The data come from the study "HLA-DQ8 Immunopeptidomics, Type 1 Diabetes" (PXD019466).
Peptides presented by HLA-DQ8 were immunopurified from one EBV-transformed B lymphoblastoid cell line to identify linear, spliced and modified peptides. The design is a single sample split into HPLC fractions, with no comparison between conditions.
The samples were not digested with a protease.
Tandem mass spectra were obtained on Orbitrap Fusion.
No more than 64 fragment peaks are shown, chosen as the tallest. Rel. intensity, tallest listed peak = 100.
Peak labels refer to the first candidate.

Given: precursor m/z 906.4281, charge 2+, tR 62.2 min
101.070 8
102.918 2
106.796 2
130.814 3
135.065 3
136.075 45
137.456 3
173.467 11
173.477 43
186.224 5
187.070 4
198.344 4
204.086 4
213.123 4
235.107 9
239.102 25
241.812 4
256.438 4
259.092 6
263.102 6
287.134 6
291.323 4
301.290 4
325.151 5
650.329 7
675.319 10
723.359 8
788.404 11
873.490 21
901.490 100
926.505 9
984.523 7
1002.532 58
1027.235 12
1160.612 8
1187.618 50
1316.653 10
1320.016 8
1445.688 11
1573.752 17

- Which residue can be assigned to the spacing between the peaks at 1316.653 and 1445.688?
  The difference is 129.035, which corresponds to glutamate (E), residue mass 129.043.

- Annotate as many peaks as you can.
    239.102 y(2)
  263.102 b(2)
  675.319 b(6)
  788.404 b(7)
  901.490 b(8)
  1002.532 b(9)
  1187.618 b(11)
  1316.653 b(12)
  1445.688 b(13)
  723.359 b(13)++
  1573.752 b(15)
  984.523 b(9)-H2O
  650.329 b(12)-NH3++
  235.107 a(2)
  873.490 a(8)
  187.070 internal EG
  259.092 internal EE
  287.134 internal TGQ
  101.070 immonium Q
  136.075 immonium Y

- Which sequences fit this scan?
  1) DFQGARIITGQEEGAYG - 0.99